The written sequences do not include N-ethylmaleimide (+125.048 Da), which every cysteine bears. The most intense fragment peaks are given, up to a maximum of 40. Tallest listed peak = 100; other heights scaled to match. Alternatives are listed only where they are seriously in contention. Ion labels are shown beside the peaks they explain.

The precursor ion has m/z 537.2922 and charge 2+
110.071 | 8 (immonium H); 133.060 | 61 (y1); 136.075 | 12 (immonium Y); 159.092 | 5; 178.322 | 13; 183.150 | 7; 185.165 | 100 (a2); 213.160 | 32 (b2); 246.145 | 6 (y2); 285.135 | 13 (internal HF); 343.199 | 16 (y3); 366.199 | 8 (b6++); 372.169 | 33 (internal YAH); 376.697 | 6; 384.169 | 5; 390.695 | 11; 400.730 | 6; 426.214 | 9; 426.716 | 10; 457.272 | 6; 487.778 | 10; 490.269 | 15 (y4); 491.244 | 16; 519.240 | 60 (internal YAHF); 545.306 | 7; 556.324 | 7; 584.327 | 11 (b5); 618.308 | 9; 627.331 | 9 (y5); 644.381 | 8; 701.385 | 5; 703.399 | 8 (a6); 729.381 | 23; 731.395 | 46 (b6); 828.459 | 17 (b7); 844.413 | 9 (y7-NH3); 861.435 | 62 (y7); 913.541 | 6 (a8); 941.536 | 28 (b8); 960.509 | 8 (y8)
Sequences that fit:
  LVYAHFPIN (confidence 0.99)
Mass error: -0.7 ppm
Precursor neutral mass: 1072.570 Da
Termini: one end was not made by the enzyme
Stretches of unproven order: Y3-A4

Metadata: The study covers Yarrowia lipolytica and Rhodotorula toruloides. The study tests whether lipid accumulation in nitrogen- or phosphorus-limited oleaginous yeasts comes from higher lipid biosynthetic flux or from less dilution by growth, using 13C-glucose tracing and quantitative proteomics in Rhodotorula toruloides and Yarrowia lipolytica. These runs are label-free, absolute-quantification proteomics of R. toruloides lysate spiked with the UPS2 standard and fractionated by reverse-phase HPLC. Sample details: strain: IFO0880; material: cells; method: label-free data-dependent acquisition, Orbitrap Fusion Lumos. The proteins had been digested by trypsin. These are HCD spectra.